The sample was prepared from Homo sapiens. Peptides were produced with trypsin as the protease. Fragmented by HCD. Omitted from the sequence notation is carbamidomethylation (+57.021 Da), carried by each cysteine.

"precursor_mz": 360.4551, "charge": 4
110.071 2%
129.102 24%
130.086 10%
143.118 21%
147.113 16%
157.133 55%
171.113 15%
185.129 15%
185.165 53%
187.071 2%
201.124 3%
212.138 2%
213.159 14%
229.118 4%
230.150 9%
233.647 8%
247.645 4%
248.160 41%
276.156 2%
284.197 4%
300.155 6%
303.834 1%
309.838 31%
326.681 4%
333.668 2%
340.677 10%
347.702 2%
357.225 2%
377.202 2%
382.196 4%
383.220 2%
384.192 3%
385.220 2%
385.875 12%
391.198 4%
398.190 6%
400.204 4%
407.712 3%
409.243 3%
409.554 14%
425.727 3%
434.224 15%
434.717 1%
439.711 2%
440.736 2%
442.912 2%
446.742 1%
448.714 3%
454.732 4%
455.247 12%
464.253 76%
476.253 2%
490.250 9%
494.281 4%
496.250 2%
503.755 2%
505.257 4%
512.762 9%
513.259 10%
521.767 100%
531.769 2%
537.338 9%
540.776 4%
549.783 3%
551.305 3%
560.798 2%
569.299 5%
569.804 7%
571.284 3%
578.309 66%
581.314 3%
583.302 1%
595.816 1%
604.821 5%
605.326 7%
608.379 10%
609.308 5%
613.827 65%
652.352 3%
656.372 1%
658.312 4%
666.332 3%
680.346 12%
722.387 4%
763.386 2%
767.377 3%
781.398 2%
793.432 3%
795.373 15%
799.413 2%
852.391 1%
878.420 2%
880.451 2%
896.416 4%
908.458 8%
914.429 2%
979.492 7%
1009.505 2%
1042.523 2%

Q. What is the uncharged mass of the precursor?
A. Take the m/z, subtract 1.00728, multiply what remains by 4, and you get 1437.791 Da.

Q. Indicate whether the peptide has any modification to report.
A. No, nothing to report.

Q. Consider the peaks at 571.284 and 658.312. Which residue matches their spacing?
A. Here the gap is 87.028, a match for serine (S) with its residue mass of 87.032.

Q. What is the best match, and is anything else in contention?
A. IVALDLRSHGETK
ID confidence: 99%
Alternative assignments: none

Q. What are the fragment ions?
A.
ion	m/z
Imm-H	110.071
y1-H2O	129.102
y1-NH3	130.086
VA-CO internal	143.118
y1	147.113
AL-CO internal	157.133
VA internal	171.113
AL internal	185.129
a2	185.165
GE internal	187.071
LD-CO internal	201.124
b2	213.159
LD internal	229.118
y2-H2O	230.150
y2	248.160
b3	284.197
ALD internal	300.155
y8+++	309.838
LRS internal	357.225
y3	377.202
DLR internal	385.220
y10+++	385.875
y7++	407.712
y11+++	409.554
y4	434.224
y8-H2O++	455.247
y8++	464.253
LRSH internal	494.281
y9-H2O++	512.762
y9-H2O++ 13C	513.259
y9++	521.767
y10-H2O++	569.299
y10-H2O++ 13C	569.804
y5	571.284
y10++	578.309
y11-H2O++	604.821
y11-H2O++ 13C	605.326
y11++	613.827
y6	658.312
y9	1042.523

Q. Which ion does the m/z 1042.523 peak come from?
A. The ion at m/z 1042.523 is y9, corresponding to the last 9 residues (DLRSHGETK), charge 1+.

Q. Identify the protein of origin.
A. Protein phosphatase methylesterase 1 (PPME1, Q9Y570), residues 107 to 119.

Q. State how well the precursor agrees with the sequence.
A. Theoretical m/z = 360.4558, thus error = -1.9 ppm.

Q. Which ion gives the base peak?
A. The ion y9++ gives the peak at m/z 521.767; it corresponds to the last 9 residues (DLRSHGETK), charge 2+.